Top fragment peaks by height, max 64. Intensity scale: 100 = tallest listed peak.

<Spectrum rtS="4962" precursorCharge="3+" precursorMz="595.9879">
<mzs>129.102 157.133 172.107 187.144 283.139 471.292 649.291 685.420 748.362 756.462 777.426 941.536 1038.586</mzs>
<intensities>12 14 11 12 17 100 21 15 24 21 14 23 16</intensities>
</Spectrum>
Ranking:
1. NKGDSFVPGQATLPGGLK: 90%
Mods: none
Molecular formula: C79H128N22O25
Theoretical neutral mass: 1784.9421 Da
Precursor mass error: -0.1 ppm
Explained intensity: 83%
Bond coverage: 6 of 17
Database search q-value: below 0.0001
Source protein: RCC1-like domain-containing protein (CHLRE_12g498450v5, A8JGJ7)
Residues: 188-205
Order not fixed by the main ion series: N1-F6, G9-Q10, T12-L13, P14-K18
Assignments:
* 129.10 = y1-H2O+
* 283.14 = b3-NH3+
* 471.29 = y5+
* 649.29 = b6+
* 685.42 = y7+
* 748.36 = b7+
* 756.46 = y8+
* 941.54 = y10+
* 1038.59 = y11+

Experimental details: organism=Chlamydomonas reinhardtii. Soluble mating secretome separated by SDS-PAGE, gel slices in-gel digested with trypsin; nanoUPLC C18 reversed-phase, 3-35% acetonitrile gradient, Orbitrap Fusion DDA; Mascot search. Conditions of this sample: material: soluble secretome of mating gametes; extract: SDS-PAGE gel slice, tryptic digest. Proteins were cut into peptides with trypsin. MS instrument: Orbitrap Fusion.